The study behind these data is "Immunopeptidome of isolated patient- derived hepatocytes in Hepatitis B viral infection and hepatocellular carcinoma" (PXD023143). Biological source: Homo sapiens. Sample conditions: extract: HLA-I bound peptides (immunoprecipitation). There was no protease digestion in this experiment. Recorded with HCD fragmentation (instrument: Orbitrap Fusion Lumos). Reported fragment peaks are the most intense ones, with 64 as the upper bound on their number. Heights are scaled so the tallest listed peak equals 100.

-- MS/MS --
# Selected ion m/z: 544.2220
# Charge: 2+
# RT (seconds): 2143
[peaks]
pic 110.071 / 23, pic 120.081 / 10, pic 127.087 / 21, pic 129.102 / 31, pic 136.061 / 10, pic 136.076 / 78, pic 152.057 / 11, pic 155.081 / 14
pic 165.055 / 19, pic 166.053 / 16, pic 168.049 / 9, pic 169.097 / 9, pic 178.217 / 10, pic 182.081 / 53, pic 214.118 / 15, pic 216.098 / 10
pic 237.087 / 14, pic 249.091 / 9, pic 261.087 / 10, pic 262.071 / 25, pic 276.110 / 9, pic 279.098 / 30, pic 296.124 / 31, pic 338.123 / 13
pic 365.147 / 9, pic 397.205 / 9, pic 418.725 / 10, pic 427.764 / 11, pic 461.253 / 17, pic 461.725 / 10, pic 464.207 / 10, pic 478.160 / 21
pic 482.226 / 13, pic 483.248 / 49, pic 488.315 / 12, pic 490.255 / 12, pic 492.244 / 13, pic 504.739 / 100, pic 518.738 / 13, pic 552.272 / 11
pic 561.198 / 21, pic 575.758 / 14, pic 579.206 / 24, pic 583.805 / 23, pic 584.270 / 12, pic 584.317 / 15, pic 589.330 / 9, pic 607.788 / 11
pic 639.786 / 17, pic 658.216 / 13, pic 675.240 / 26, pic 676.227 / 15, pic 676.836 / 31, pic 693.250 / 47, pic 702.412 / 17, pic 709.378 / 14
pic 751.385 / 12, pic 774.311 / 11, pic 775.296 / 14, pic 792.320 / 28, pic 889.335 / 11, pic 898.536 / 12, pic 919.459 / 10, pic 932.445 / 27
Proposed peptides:
  M[Oxidation]TDNTNVNY (confidence 0.99)
Chemical formula: C43H66N12O19S; Theoretical neutral mass: 1086.4288 Da; Precursor error: +0.6 ppm; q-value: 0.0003; Source protein: Carotenoid-cleaving dioxygenase, mitochondrial (BCO2, Q9BYV7); Species: Homo sapiens; Residues the ladder does not order: M1-T2, D3-N4
Peak labels: {"136.08": "immonium Y", "182.08": "y1", "693.25": "b6", "296.12": "y2", "279.10": "y2-NH3", "792.32": "b7", "675.24": "b6-H2O", "579.21": "b5", "561.20": "b5-H2O", "478.16": "b4", "676.23": "b6-NH3", "775.30": "b7-NH3", "889.34": "b8-NH3", "774.31": "b7-H2O", "249.09": "b2"}